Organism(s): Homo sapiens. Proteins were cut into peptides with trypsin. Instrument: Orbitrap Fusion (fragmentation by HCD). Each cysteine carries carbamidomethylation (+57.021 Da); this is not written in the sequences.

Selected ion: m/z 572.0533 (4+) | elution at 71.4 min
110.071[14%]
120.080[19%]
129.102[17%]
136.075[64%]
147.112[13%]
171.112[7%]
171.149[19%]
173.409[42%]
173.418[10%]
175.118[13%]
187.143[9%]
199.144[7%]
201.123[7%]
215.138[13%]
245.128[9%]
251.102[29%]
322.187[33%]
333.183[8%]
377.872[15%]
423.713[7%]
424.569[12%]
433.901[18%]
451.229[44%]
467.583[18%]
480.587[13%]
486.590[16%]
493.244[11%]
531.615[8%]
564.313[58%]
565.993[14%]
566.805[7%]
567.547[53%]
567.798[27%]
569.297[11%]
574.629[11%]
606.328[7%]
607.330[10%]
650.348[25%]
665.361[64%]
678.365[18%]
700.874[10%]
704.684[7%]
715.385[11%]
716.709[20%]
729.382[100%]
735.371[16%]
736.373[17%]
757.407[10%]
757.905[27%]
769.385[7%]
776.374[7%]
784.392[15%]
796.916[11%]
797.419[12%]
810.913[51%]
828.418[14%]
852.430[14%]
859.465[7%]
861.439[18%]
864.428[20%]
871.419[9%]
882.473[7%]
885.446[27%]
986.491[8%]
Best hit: HDGRLVARPEPATGYTLEFR, 0.99
Mods: none
Explained intensity: 66%
Bond coverage: 12 of 19
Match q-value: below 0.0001
Protein: Fascin (FSCN1, Q16658)
Location: 198-217
Observed mass: 2284.184 Da
Order not fixed by the main ion series: D2-R4, L5-V6, A7-E10, P11-A12
Peak identities:
110.071[14%] "H immonium"
120.080[19%] "F immonium"
129.102[17%] "n/a"
136.075[64%] "Y immonium"
147.112[13%] "n/a"
171.112[7%] "int. VA"
171.149[19%] "n/a"
173.409[42%] "n/a"
173.418[10%] "n/a"
175.118[13%] "y1"
187.143[9%] "int. TL-CO"
199.144[7%] "n/a"
201.123[7%] "n/a"
215.138[13%] "int. TL"
245.128[9%] "n/a"
251.102[29%] "n/a"
322.187[33%] "y2"
333.183[8%] "y5^2+"
377.872[15%] "b10^3+"
423.713[7%] "n/a"
424.569[12%] "n/a"
433.901[18%] "b12^3+"
451.229[44%] "y3"
467.583[18%] "b13^3+"
480.587[13%] "n/a"
486.590[16%] "b14^3+"
493.244[11%] "n/a"
531.615[8%] "n/a"
564.313[58%] "y4"
565.993[14%] "n/a"
566.805[7%] "n/a"
567.547[53%] "prec-H2O^4+"
567.798[27%] "prec-NH3^4+"
569.297[11%] "n/a"
574.629[11%] "b16^3+"
606.328[7%] "n/a"
607.330[10%] "y16^3+"
650.348[25%] "b12^2+"
665.361[64%] "y5"
678.365[18%] "b6"
700.874[10%] "b13^2+"
704.684[7%] "n/a"
715.385[11%] "n/a"
716.709[20%] "y19^3+"
729.382[100%] "b14^2+"
735.371[16%] "n/a"
736.373[17%] "n/a"
757.407[10%] "n/a"
757.905[27%] "n/a"
769.385[7%] "n/a"
776.374[7%] "n/a"
784.392[15%] "n/a"
796.916[11%] "n/a"
797.419[12%] "n/a"
810.913[51%] "b15^2+"
828.418[14%] "y6"
852.430[14%] "b16-H2O^2+"
859.465[7%] "n/a"
861.439[18%] "b16^2+"
864.428[20%] "n/a"
871.419[9%] "n/a"
882.473[7%] "n/a"
885.446[27%] "y7"
986.491[8%] "y8"